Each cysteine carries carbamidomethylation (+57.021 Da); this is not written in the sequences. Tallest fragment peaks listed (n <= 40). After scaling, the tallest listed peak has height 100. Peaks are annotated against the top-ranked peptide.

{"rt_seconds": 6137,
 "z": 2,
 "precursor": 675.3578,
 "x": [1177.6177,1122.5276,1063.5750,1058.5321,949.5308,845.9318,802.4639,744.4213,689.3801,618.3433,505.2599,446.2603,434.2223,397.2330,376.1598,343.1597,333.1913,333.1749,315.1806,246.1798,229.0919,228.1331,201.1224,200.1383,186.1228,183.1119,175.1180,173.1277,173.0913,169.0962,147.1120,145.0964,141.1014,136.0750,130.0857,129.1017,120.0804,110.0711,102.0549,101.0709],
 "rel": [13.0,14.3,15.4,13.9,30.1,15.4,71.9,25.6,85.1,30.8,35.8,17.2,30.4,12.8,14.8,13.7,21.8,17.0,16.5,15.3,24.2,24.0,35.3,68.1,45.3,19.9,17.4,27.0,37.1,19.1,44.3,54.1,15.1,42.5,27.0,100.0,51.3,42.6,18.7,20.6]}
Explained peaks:
y1-H2O	129.1017
y7	689.3801
y8	802.4639
a2	145.0964
imm. F	120.0804
y1	147.1120
b2	173.0913
y5	505.2599
y6	618.3433
y4	434.2223
y9	949.5308
y1-NH3	130.0857
int(NN)	229.0919
imm. E	102.0549
y3	333.1749
y10	1063.5750
int(NNF)	376.1598
y11	1177.6177
Candidate sequences:
- TANNFLALATGEK 0.99
Precursor mass error: +1.8 ppm
Intensity explained: 56%
Cleavages seen: 10 of 12
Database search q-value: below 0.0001
Neutral mass: 1348.701 Da
Stretches of unproven order: T1-A2, G11-E12

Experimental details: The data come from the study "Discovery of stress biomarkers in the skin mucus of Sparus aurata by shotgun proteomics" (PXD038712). The specimen is from Sparus aurata. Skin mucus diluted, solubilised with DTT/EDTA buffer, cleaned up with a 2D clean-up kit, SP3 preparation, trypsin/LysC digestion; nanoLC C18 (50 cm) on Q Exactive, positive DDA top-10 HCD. Experimental condition: material: skin mucus; treatment: repeated net-handling. Proteolysis: trypsin. The measurements were made on Q Exactive.